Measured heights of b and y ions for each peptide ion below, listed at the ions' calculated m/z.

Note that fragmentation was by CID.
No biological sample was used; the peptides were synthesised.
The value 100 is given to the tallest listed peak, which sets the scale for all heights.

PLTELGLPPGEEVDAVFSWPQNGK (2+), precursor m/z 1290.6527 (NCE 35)
441.234 3 b4
543.289 19 y5
554.318 3 b5
611.340 7 b6
724.424 24 b7
729.368 5 y6
816.400 8 y7
821.477 2 b8
928.944 14 y17++
963.468 16 y8
975.551 2 b10
985.486 2 y18++
1013.997 1 y19++
1062.537 3 y9
1070.539 2 y20++
1104.594 3 b11
1133.574 9 y10
1135.060 7 y21++
1185.584 4 y22++
1233.636 2 b12
1242.126 2 y23++
1248.601 9 y11
1332.705 3 b13
1347.669 3 y12
1447.731 6 b14
1476.712 5 y13
1518.769 1 b15
1605.754 2 y14
1617.837 10 b16
1662.776 7 y15
1759.829 8 y16
1764.905 4 b17
1851.938 3 b18
1856.881 100 y17
1969.965 3 y18

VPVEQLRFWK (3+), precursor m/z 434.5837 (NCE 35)
197.128 3 b2
503.777 7 y7++
553.298 25 b5
601.838 100 y9++

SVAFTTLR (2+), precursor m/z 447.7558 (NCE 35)
175.119 1 y1
187.108 31 b2
245.653 1 y4++
258.145 13 b3
288.203 2 y2
354.706 5 y6++
389.251 7 y3
404.240 1 y7++
405.213 11 b4
490.298 22 y4
506.261 3 b5
607.309 1 b6
637.367 25 y5
708.404 100 y6

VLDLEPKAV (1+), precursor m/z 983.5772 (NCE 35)
317.218 2 y3
328.187 3 b3
414.271 100 y4
543.314 3 y5
570.313 14 b5
656.398 22 y6
667.366 3 b6
771.425 9 y7
795.461 5 b7
866.498 82 b8
884.509 5 y8